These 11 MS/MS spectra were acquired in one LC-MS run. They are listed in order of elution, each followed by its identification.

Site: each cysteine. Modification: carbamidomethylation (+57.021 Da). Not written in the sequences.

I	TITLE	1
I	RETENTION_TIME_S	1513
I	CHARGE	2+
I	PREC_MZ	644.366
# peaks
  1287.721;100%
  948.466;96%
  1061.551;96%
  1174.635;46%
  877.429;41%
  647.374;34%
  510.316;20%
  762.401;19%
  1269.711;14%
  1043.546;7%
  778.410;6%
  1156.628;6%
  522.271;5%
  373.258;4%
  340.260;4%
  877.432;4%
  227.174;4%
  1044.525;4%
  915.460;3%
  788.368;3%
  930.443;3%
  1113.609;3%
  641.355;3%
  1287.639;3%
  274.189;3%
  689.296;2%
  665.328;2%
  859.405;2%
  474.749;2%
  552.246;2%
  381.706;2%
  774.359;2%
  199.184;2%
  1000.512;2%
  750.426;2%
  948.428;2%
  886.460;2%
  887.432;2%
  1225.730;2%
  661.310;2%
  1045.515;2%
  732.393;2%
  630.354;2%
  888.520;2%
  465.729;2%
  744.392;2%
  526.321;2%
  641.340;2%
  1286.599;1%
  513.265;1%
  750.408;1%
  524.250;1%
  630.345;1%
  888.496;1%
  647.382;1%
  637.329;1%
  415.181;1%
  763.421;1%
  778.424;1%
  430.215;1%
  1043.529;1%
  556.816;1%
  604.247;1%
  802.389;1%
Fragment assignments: [(274.189, "y2"), (373.258, "y3"), (510.316, "y4"), (647.374, "y5"), (762.401, "y6"), (381.706, "y6 2+"), (877.429, "y7"), (948.466, "y8"), (1061.551, "y9"), (1174.635, "y10"), (227.174, "b2"), (340.260, "b3"), (526.321, "b5"), (641.355, "b6"), (778.410, "b7"), (1113.609, "b10"), (630.345, "y5-NH3"), (744.392, "y6-H2O"), (430.215, "y7-H2O 2+"), (465.729, "y8-H2O 2+"), (1043.546, "y9-H2O"), (1044.525, "y9-NH3"), (522.271, "y9-H2O 2+"), (1156.628, "y10-H2O"), (199.184, "a2"), (1287.721, "p"), (415.181, "int IADD")]
Match: ILIADDHHVVR (prob. 99%)
Bond coverage: 10 of 10 | Order not shown by the fragments: none

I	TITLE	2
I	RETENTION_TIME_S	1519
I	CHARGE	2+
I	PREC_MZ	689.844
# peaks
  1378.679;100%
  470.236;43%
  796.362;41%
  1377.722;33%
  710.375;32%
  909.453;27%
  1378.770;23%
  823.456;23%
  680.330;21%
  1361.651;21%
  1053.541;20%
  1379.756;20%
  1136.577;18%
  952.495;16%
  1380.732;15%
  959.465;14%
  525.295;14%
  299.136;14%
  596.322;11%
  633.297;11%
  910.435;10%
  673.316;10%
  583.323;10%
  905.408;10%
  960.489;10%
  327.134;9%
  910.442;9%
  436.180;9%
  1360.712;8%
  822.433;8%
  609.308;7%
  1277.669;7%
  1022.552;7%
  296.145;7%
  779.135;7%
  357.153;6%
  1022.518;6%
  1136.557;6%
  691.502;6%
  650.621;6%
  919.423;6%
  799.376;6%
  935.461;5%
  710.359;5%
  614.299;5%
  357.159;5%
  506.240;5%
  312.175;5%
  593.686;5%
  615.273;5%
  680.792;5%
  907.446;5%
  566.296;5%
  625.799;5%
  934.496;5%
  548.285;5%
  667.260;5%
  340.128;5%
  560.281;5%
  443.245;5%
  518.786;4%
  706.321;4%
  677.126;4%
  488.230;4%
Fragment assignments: [(633.297, "y5"), (796.362, "y6"), (1022.518, "y8"), (1136.577, "y9"), (357.153, "b3"), (470.236, "b4"), (583.323, "b5"), (909.453, "b7"), (560.281, "y9-NH3 2+"), (340.128, "b3-NH3"), (566.296, "b5-NH3"), (1378.679, "p")]
Match: NQNLIYYHEGK (prob. 99%)
Bond coverage: 6 of 10 | Order not shown by the fragments: N1-Q2, H8-K11
Likely also present: YYTELNANVHR (2+, m/z 690.34): b2 327.134, y6 710.375, y7 823.456, y8 952.495, y9 1053.541

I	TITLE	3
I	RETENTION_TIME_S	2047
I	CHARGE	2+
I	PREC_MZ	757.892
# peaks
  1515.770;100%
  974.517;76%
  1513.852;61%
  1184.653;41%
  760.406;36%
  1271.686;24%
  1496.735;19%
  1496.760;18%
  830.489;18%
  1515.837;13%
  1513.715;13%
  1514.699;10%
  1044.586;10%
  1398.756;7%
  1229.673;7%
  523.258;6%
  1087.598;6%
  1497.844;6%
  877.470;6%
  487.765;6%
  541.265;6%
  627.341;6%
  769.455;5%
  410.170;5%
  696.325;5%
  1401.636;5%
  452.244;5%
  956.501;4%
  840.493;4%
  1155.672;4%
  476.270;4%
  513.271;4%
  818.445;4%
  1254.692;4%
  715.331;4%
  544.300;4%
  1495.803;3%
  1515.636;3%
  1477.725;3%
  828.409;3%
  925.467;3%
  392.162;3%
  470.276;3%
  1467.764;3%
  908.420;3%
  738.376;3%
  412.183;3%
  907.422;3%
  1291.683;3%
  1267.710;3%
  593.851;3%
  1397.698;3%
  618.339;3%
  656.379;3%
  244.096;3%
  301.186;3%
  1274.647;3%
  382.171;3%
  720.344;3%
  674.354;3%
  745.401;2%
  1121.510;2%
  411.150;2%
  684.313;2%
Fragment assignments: [(476.270, "y4"), (877.470, "y8"), (974.517, "y9"), (487.765, "y9 2+"), (1087.598, "y10"), (544.300, "y10 2+"), (1184.653, "y11"), (1271.686, "y12"), (244.096, "b2"), (541.265, "b5"), (956.501, "y9-H2O"), (627.341, "y12-H2O 2+"), (410.170, "b4-H2O"), (411.150, "b4-NH3"), (523.258, "b5-H2O"), (513.271, "a5")]
Match: ENSPLPTNSVTDIK (prob. 90%)
Bond coverage: 6 of 13 | Order not shown by the fragments: E1-N2, T7-V10, T11-K14

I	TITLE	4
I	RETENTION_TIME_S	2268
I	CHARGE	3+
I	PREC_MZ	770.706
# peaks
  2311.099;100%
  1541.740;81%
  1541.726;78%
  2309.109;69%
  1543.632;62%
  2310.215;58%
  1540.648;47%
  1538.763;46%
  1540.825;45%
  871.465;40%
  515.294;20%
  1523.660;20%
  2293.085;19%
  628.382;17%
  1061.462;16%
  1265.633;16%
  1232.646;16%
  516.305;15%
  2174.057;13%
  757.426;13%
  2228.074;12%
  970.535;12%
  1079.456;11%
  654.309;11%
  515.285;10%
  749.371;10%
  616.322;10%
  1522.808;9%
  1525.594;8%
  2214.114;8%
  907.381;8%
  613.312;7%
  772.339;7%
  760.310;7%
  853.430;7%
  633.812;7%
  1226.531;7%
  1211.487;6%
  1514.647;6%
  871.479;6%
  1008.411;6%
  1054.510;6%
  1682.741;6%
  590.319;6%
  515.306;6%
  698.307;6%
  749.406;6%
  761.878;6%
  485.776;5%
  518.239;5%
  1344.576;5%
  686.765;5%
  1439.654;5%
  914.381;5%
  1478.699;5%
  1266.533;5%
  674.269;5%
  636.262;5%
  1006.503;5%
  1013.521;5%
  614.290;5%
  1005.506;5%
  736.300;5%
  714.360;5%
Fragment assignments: [(515.294, "y4"), (628.382, "y5"), (757.426, "y6"), (871.465, "y7"), (970.535, "y8"), (485.776, "y8 2+"), (616.322, "y10 2+"), (1005.506, "y18 2+"), (760.310, "b7"), (907.381, "b8"), (1008.411, "b9"), (1079.456, "b10"), (1226.531, "b11"), (1439.654, "b13"), (1682.741, "b15"), (1061.462, "b10-H2O"), (749.371, "p-CH4SO 3+")]
Match: HYGPM[Oxidation]GTFTAFNVNEIPKDR (prob. 99%)
Bond coverage: 11 of 19 | Protein match: Endonuclease/exonuclease/phosphatase family protein (D1632_04485, A0A3M7LFZ3) | Protein positions: 217-236 | Protein's organism: Chryseobacterium nematophagum | Order not shown by the fragments: H1-Y2, G3-T7, P17-R20

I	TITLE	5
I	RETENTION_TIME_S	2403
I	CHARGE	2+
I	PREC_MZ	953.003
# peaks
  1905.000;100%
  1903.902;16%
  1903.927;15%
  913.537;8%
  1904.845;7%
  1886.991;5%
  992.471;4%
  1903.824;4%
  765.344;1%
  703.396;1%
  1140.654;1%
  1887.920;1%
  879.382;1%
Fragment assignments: [(703.396, "y6"), (913.537, "y8"), (1140.654, "y10"), (765.344, "b6"), (879.382, "b7"), (992.471, "b8"), (1905.000, "p")]
Match: YKDETQNIPIIENISK (prob. 90%)
Bond coverage: 4 of 15 | Protein match: Dipeptidyl-peptidase (D1632_14850, A0A3M7L9F0) | Protein positions: 462-477 | Protein's organism: Chryseobacterium nematophagum | Order not shown by the fragments: Y1-Q6, P9-I10, I11-K16

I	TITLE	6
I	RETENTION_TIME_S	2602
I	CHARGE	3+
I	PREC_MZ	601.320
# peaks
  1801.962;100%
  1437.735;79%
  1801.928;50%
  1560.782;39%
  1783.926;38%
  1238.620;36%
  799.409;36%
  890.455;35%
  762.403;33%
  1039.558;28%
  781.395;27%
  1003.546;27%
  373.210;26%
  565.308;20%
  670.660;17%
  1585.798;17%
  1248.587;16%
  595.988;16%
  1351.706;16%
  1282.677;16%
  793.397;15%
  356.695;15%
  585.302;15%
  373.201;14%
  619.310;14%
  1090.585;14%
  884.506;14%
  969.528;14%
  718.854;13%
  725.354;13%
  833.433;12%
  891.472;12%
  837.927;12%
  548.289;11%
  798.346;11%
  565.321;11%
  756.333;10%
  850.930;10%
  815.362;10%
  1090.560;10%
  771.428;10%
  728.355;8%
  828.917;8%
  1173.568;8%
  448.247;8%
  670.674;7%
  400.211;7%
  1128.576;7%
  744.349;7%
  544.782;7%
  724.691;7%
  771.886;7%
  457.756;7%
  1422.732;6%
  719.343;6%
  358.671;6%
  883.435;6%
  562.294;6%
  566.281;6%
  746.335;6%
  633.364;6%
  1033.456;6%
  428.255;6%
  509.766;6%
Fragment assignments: [(373.210, "y3"), (633.364, "y5"), (762.403, "y6"), (833.433, "y7"), (890.455, "y8"), (1003.546, "y9"), (1090.585, "y10"), (1560.782, "y14"), (428.255, "b4"), (565.308, "b5"), (356.695, "b6 2+"), (799.409, "b7"), (400.211, "b7 2+"), (969.528, "b9"), (585.302, "b11 2+"), (1282.677, "b12"), (771.886, "y14-H2O 2+"), (828.917, "y15-NH3 2+"), (548.289, "b5-NH3"), (781.395, "b7-H2O"), (1801.962, "p")]
Match: KIADHFSIGAELFPEK (prob. 99%)
Bond coverage: 11 of 15 | Order not shown by the fragments: K1-I2, A3-D4, P14-K16

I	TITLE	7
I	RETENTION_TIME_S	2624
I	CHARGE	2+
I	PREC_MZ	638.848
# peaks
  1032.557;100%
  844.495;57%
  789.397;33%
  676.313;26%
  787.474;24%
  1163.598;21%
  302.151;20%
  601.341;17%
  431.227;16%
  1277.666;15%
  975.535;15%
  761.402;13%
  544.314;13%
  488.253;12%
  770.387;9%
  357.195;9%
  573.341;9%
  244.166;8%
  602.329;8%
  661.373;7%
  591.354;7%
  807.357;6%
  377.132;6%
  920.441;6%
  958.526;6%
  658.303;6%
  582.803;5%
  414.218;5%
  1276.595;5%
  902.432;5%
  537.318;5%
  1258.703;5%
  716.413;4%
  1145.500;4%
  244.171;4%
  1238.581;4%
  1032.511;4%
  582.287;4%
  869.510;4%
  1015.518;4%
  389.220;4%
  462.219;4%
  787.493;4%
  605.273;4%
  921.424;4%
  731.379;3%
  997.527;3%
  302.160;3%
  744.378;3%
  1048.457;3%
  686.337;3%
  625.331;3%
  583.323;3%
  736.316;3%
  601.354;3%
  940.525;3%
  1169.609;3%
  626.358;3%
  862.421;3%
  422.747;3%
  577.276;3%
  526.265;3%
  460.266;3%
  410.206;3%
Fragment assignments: [(244.166, "y2"), (591.354, "y5"), (787.474, "y7"), (844.495, "y8"), (422.747, "y8 2+"), (975.535, "y9"), (1032.557, "y10"), (1163.598, "y11"), (302.151, "b3"), (686.337, "b7"), (920.441, "b9"), (902.432, "b9-H2O"), (1015.518, "b10-H2O"), (377.132, "int MGMG"), (431.227, "int PVYA"), (544.314, "int PVYAI")]
Match: IMGMGPVYAIPK (prob. 99%)
Bond coverage: 8 of 11 | Order not shown by the fragments: P6-V7, Y8-A9, P11-K12

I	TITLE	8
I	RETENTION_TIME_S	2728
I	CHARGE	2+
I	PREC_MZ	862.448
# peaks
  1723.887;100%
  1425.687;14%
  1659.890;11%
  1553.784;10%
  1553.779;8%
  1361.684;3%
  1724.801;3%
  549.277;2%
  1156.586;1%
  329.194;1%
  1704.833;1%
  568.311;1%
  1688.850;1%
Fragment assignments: [(329.194, "y3"), (549.277, "y5"), (1156.586, "y10"), (1425.687, "y13"), (1553.779, "y14"), (568.311, "b6"), (1361.684, "y13-CH4SO"), (1723.887, "p")]
Match: GIKPGDFSM[Oxidation]ILGYPGR (prob. 90%)
Bond coverage: 5 of 15 | Order not shown by the fragments: G1-I2, P4-D6, F7-L11, G12-Y13, P14-R16

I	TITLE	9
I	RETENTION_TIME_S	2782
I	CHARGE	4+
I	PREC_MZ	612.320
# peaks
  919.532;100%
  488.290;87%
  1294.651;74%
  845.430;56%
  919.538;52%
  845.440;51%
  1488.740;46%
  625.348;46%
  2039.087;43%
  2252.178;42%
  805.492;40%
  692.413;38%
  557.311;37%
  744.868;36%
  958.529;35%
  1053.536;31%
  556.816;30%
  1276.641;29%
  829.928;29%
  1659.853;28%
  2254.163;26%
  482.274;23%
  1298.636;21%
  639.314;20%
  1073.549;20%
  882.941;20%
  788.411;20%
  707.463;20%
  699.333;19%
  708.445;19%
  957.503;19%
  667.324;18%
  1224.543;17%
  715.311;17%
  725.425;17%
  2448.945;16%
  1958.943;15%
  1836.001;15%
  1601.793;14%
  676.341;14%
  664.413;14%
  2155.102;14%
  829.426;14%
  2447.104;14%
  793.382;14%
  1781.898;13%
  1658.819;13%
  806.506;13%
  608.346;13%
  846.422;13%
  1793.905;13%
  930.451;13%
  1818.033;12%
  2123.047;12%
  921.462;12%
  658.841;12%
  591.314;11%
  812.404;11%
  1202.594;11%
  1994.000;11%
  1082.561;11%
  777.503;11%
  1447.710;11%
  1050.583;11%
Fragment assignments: [(488.290, "y4"), (625.348, "y5"), (788.411, "y6"), (845.430, "y7"), (958.529, "y8"), (1073.549, "y9"), (1202.594, "y10"), (667.324, "y11 2+"), (2155.102, "y18"), (2252.178, "y19"), (676.341, "b6"), (557.311, "b10 2+"), (1488.740, "b13"), (744.868, "b13 2+"), (1601.793, "b14"), (1658.819, "b15"), (829.928, "b15 2+"), (1958.943, "b17"), (482.274, "int PDLR"), (692.413, "int PDLRPI")]
Match: GHPDLRPILNMEDLGYHPMLK (prob. 99%)
Bond coverage: 11 of 20 | Protein match: NADH-quinone oxidoreductase (D1631_05245, A0A3M7LC70) | Protein positions: 125-145 | Protein's organism: Chryseobacterium nematophagum | Order not shown by the fragments: G1-H2, D4-R6, P7-N10, P18-K21

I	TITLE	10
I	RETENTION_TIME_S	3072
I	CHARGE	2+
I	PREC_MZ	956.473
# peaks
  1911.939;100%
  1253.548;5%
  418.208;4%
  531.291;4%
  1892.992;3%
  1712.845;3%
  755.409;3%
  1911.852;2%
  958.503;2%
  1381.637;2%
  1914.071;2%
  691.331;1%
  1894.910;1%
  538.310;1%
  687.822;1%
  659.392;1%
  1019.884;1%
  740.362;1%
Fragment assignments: [(538.310, "y4"), (740.362, "y6"), (1253.548, "y10"), (1381.637, "y11"), (691.331, "y11 2+"), (1712.845, "y14"), (418.208, "b4"), (531.291, "b5"), (659.392, "b6"), (687.822, "b12 2+"), (1911.939, "p")]
Match: AQFAIKPDWDSDMLFK (prob. 90%)
Bond coverage: 6 of 15 | Order not shown by the fragments: A1-Q2, F3-A4, P7-D10, S11-D12, M13-K16

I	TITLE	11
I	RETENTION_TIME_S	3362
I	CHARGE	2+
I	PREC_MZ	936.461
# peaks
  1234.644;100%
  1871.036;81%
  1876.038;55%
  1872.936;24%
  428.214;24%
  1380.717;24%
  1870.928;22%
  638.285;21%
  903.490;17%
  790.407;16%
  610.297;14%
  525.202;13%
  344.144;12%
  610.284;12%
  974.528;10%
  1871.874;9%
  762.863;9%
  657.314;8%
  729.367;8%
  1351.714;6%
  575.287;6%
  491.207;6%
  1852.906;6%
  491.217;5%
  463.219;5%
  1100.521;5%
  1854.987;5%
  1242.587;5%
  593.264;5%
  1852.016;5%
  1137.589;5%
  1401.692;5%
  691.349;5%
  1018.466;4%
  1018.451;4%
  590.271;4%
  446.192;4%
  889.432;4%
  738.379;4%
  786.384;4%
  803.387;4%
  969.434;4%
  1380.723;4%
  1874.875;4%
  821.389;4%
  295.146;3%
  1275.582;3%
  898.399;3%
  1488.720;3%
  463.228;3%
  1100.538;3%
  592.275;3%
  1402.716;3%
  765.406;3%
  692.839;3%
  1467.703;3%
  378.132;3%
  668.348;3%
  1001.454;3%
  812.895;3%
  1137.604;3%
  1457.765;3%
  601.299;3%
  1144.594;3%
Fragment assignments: [(790.407, "y7"), (903.490, "y8"), (974.528, "y9"), (1137.589, "y10"), (1234.644, "y11"), (344.144, "b3"), (491.217, "b4"), (638.285, "b5"), (898.399, "b7"), (969.434, "b8"), (463.219, "a4"), (610.284, "a5"), (378.132, "int DDF"), (525.202, "int DDFF")]
Match: LDDFFPYALNDVTVSR (prob. 90%)
Bond coverage: 7 of 15 | Protein match: NAD kinase (nadK, A0A3M7TD93) | Protein positions: 134-149 | Protein's organism: Chryseobacterium nematophagum | Order not shown by the fragments: L1-D3, N10-R16

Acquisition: The sample material stems from Chryseobacterium nematophagum. Recorded for this sample: material: culture supernatant (secreted proteins); time: overnight culture; extract: TCA precipitation. The protein sample was treated with trypsin for digestion. Spectra were acquired on timsTOF HT.